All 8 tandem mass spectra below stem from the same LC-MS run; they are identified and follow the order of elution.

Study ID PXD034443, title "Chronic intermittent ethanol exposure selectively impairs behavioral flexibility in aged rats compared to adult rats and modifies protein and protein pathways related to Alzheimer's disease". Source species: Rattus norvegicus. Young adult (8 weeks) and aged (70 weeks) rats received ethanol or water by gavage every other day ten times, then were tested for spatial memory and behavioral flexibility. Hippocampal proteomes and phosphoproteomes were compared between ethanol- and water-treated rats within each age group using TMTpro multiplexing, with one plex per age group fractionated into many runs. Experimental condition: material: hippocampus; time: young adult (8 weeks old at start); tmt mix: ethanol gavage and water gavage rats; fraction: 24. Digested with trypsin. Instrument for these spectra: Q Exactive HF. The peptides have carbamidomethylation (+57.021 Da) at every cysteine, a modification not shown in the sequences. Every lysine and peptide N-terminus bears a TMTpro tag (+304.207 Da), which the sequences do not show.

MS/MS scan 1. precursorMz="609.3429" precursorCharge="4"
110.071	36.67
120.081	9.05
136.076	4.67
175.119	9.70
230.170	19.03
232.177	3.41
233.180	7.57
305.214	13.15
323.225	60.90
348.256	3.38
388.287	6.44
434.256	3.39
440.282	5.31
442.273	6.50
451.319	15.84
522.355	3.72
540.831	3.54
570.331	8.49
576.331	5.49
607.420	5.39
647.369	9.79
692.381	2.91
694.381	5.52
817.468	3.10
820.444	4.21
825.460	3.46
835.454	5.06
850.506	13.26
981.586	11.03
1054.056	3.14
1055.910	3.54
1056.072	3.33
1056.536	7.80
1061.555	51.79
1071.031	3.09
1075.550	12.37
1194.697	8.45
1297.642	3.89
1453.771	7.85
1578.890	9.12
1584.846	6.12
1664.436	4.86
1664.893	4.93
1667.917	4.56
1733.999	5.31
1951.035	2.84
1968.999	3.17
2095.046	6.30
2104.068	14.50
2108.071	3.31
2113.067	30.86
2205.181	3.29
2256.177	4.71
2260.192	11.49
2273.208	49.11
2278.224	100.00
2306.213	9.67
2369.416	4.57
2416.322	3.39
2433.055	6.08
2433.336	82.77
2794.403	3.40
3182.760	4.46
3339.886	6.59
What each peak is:
mz,ion
175.119,y1 +R
607.420,y2 +K
850.506,y4 +NE
1453.771,y9
981.586,b3 +KED
540.831,b4++ +V
1194.697,b5 +N
1584.846,b8 +FQD
120.081,F immonium
305.214,intact tag
Call: KEDVNFQDNEKR
Assignment confidence: probable, 90%
Intensity explained: 11%
Measured neutral mass: 2433.342 Da

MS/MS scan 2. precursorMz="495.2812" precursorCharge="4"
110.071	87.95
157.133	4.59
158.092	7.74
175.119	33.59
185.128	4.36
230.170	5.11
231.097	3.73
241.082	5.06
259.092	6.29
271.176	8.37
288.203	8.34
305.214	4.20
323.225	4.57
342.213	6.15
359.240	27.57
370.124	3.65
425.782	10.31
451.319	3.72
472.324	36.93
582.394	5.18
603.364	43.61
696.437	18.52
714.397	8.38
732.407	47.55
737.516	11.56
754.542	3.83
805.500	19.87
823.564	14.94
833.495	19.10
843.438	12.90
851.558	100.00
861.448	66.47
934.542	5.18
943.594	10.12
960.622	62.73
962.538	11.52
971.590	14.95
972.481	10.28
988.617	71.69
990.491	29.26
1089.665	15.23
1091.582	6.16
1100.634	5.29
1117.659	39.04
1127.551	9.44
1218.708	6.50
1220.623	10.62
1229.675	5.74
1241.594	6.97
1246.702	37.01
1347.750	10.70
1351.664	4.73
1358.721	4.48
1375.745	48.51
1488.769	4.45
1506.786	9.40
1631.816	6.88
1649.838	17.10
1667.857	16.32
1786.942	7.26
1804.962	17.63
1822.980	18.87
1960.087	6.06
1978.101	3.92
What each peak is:
mz,ion
175.119,y1 +R
288.203,y2 +L
359.240,y3 +A
472.324,y4 +L
603.364,y5 +M
732.407,y6 +E
861.448,y7 +E
990.491,y8 +E
1127.551,y9 +H
1241.594,y10 +N
737.516,b1 +K
851.558,b2 +N
988.617,b3 +H
1117.659,b4 +E
1246.702,b5 +E
1375.745,b6 +E
1506.786,b7 +M
158.092,y1-NH3
271.176,y2-NH3
342.213,y3-NH3
714.397,y6-H2O
843.438,y7-H2O
972.481,y8-H2O
971.590,b3-NH3
1100.634,b4-NH3
1229.675,b5-NH3
1358.721,b6-NH3
1488.769,b7-H2O
823.564,a2
960.622,a3
1089.665,a4
1218.708,a5
1347.750,a6
1978.101,parent
157.133,int LA-CO
185.128,int LA
231.097,int EE-CO
241.082,int EE-H2O
259.092,int EE
110.071,H immonium
305.214,intact tag
Call: KNHEEEMLALR
Assignment confidence: confident, 99%
Intensity explained: 80%
Measured neutral mass: 1977.096 Da

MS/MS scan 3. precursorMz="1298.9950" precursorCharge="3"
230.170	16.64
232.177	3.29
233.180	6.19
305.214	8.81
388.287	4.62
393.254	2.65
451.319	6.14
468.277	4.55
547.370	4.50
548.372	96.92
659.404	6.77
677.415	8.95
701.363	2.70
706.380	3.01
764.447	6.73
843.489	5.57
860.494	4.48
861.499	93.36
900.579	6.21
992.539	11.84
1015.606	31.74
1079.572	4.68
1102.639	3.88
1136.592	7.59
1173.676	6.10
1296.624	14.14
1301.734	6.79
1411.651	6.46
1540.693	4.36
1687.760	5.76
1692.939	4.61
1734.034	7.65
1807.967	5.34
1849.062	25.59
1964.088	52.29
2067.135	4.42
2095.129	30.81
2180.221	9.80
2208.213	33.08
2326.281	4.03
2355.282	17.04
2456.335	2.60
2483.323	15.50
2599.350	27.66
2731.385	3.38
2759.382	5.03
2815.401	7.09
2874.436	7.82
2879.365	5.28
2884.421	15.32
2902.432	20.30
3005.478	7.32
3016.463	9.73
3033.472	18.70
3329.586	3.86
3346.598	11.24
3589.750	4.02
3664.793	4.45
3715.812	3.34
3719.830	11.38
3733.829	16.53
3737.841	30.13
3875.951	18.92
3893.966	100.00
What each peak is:
mz,ion
451.319,y1 +K
548.372,y2 +P
677.415,y3 +E
764.447,y4 +S
861.499,y5 +P
992.539,y6 +M
1079.572,y7 +S
1136.592,y8 +G
1296.624,y9 +C
1411.651,y10 +D
1540.693,y11 +E
1687.760,y12 +F
468.277,b1 +Y
900.579,b2 +K
1015.606,b3 +D
1102.639,b4 +S
1173.676,b5 +A
1301.734,b6 +Q
1734.034,b7 +K
1849.062,b8 +D
1964.088,b9 +D
2095.129,b10 +M
2208.213,b11 +I
2355.282,b12 +F
2599.350,b14 +ED
2759.382,b15 +C
659.404,y3-H2O
843.489,y5-H2O
3016.463,b18-H2O
3329.586,b21-H2O
2067.135,a10
2180.221,a11
2731.385,a15
305.214,intact tag
Call: YKDSAQKDDMIFEDCGSMPSEPK
Assignment confidence: confident, 99%
Intensity explained: 61%
Measured neutral mass: 3893.963 Da

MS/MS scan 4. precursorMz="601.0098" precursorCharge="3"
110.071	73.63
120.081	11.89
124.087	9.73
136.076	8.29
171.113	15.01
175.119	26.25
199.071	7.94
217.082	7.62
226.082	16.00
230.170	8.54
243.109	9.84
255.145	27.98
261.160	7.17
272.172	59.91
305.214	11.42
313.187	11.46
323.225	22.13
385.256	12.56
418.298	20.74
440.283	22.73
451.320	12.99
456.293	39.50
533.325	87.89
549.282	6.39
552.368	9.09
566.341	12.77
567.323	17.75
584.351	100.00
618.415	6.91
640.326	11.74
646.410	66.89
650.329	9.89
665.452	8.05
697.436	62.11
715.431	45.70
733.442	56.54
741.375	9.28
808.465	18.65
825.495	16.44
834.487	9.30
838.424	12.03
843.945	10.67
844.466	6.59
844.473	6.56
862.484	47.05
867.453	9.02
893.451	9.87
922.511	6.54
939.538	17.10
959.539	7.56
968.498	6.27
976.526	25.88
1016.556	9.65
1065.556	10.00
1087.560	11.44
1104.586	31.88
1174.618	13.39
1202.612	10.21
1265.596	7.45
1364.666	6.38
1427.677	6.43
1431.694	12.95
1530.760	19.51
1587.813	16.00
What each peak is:
mz,ion
175.119,y1 +R
272.172,y2 +P
385.256,y3 +I
456.293,y4 +A
584.351,y5 +Q
697.436,y6 +I
825.495,y7 +Q
939.538,y8 +N
418.298,b1 +L
533.325,b2 +D
646.410,b3 +L
733.442,b4 +S
862.484,b5 +E
976.526,b6 +N
1104.586,b7 +Q
255.145,y2-NH3
567.323,y5-NH3
808.465,y7-NH3
922.511,y8-NH3
715.431,b4-H2O
844.473,b5-H2O
1087.560,b7-NH3
618.415,a3
834.487,a5
199.071,int SE-H2O
217.082,int SE
243.109,int NQ
313.187,int IQA
305.214,intact tag
Call: LDLSENQIQAIPR
Assignment confidence: confident, 99%
Intensity explained: 66%
Measured neutral mass: 1800.008 Da

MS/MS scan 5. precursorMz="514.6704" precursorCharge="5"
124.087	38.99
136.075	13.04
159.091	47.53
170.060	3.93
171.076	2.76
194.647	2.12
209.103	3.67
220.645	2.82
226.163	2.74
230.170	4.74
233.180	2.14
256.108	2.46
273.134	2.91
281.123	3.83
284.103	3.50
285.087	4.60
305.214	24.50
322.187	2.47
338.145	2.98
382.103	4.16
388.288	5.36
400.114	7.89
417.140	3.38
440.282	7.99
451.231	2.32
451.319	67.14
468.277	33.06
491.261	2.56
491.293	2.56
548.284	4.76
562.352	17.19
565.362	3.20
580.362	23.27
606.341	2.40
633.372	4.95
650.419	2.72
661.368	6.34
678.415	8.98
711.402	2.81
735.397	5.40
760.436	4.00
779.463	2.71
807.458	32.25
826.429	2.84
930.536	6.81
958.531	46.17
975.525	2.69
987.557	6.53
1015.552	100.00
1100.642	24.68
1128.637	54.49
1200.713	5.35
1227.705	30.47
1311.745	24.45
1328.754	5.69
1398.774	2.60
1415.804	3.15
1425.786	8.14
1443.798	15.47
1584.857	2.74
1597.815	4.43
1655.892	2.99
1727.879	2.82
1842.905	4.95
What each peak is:
mz,ion
451.319,y1 +K
226.163,y1++
580.362,y2 +E
711.402,y3 +M
826.429,y4 +D
468.277,b1 +Y
678.415,b3 +PI
807.458,b4 +E
1227.705,b8
1328.754,b9 +T
562.352,y2-H2O
440.282,a1
650.419,a3
779.463,a4
417.140,int WDD
136.075,Y immonium
159.091,W immonium
305.214,intact tag
Call: YPIEHGIITNWDDMEK
Assignment confidence: confident, 99%
Intensity explained: 42%
Measured neutral mass: 2568.316 Da

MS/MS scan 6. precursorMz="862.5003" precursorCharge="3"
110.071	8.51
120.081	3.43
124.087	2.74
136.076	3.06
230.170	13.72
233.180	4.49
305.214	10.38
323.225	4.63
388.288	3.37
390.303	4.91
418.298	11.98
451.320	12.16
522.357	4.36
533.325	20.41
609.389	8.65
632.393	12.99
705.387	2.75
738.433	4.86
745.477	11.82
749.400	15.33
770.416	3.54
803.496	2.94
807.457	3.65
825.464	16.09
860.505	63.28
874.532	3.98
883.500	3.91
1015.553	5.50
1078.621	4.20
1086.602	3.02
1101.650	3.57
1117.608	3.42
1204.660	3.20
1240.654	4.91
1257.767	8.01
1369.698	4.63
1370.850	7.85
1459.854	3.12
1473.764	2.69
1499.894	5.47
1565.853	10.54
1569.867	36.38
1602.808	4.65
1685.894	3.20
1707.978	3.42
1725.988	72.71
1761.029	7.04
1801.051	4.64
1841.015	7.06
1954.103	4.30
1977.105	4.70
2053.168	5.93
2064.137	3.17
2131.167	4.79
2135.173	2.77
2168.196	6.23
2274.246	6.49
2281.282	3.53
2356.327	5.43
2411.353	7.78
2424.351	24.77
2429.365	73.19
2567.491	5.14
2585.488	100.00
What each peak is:
mz,ion
451.320,y1 +K
522.357,y2 +A
609.389,y3 +S
738.433,y4 +E
825.464,y5 +S
1257.767,y6 +K
1370.850,y7 +L
1499.894,y8 +E
1725.988,y10 +PE
1841.015,y11 +D
1954.103,y12 +L
2053.168,y13 +V
2168.196,y14 +D
418.298,b1 +I
533.325,b2 +D
632.393,b3 +V
745.477,b4 +L
860.505,b5 +D
1086.602,b7 +PE
1761.029,b10 +ELK
1977.105,b12 +SE
2064.137,b13 +S
2135.173,b14 +A
807.457,y5-H2O
1707.978,y10-H2O
390.303,a1
2585.488,parent
305.214,intact tag
Call: IDVLDPEELKSESAK
Assignment confidence: confident, 99%
Intensity explained: 59%
Measured neutral mass: 2584.479 Da
Probable co-eluting peptide: QVTLGAFGHEEEVISNPLSPR, 3+, precursor 862.13. Ions: y7 770.416, b5 803.496, b6 874.532, y8 883.500, b8 1078.621, y11 1240.654, y12 1369.698, b11 1473.764, b12 1602.808

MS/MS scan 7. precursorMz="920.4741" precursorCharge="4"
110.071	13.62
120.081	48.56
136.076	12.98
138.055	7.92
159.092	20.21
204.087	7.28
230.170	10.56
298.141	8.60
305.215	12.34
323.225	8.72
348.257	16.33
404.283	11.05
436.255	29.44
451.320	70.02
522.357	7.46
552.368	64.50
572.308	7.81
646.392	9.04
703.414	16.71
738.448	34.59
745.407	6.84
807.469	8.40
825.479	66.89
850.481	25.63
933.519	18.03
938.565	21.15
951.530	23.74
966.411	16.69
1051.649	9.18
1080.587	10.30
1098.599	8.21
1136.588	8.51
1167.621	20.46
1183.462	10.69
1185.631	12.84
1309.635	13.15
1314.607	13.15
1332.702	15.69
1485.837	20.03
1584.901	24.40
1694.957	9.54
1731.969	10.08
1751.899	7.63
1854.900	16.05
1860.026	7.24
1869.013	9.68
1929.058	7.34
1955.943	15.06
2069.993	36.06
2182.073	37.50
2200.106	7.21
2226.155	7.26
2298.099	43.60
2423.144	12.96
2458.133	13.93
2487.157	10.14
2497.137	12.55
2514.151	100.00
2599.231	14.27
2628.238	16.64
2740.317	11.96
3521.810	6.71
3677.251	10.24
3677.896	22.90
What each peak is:
mz,ion
451.320,y1 +K
552.368,y2 +T
738.448,y3 +W
825.479,y4 +S
938.565,y5 +I
1051.649,y6 +L
436.255,b1 +M
646.392,b3 +PL
703.414,b4 +G
850.481,b5 +F
951.530,b6 +T
1098.599,b7 +F
1185.631,b8 +S
1332.702,b9 +F
1854.900,b13
1955.943,b14 +T
2069.993,b15 +N
2298.099,b17 +LD
2458.133,b18 +C
2628.238,b20 +GI
807.469,y4-H2O
933.519,b6-H2O
1080.587,b7-H2O
1167.621,b8-H2O
2497.137,b19-H2O
110.071,H immonium
120.081,F immonium
159.092,W immonium
305.215,intact tag
Call: MPLGFTFSFPCHQTNLDCGILISWTK
Assignment confidence: confident, 99%
Intensity explained: 59%
Measured neutral mass: 3677.867 Da

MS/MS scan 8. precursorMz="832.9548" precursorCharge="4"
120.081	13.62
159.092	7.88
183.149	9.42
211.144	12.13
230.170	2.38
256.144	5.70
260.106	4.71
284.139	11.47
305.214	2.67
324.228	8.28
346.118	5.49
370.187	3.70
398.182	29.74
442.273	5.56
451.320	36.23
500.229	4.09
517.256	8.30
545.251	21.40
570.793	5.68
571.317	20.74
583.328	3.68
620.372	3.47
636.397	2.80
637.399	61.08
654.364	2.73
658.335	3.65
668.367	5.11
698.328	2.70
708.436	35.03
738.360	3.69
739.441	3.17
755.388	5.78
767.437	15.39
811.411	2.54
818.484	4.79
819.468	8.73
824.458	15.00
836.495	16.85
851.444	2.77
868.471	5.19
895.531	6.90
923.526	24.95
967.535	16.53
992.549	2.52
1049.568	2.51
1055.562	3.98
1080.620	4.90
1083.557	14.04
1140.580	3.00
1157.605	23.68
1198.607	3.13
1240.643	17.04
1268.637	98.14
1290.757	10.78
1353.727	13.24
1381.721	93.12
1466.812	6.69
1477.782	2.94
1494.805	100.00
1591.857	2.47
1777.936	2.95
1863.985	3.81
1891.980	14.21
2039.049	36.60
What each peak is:
mz,ion
451.320,y1 +K
637.399,y2 +W
708.436,y3 +A
836.495,y4 +Q
967.535,y5 +M
1080.620,y6 +L
1290.757,y8 +PL
442.273,b1 +H
571.317,b2 +E
668.367,b3 +P
767.437,b4 +V
824.458,b5 +G
923.526,b6 +V
1083.557,b7 +C
1140.580,b8 +G
570.793,b8++
1268.637,b9 +Q
1381.721,b10 +I
1494.805,b11 +I
1591.857,b12 +P
1777.936,b13 +W
1891.980,b14 +N
2039.049,b15 +F
620.372,y2-NH3
818.484,y4-H2O
819.468,y4-NH3
1477.782,b11-NH3
739.441,a4
895.531,a6
1055.562,a7
1240.643,a9
1353.727,a10
1466.812,a11
1863.985,a14
183.149,int IP-CO
211.144,int IP
256.144,int PW-CO
260.106,int VC
284.139,int PW
324.228,int IIP
346.118,int CGQ
398.182,int PWN
545.251,int PWNF
583.328,int PLLMQ
654.364,int PLLMQA
755.388,int PWNFPL
120.081,F immonium
159.092,W immonium
305.214,intact tag
Call: HEPVGVCGQIIPWNFPLLMQAWK
Assignment confidence: confident, 99%
Intensity explained: 92%
Measured neutral mass: 3327.790 Da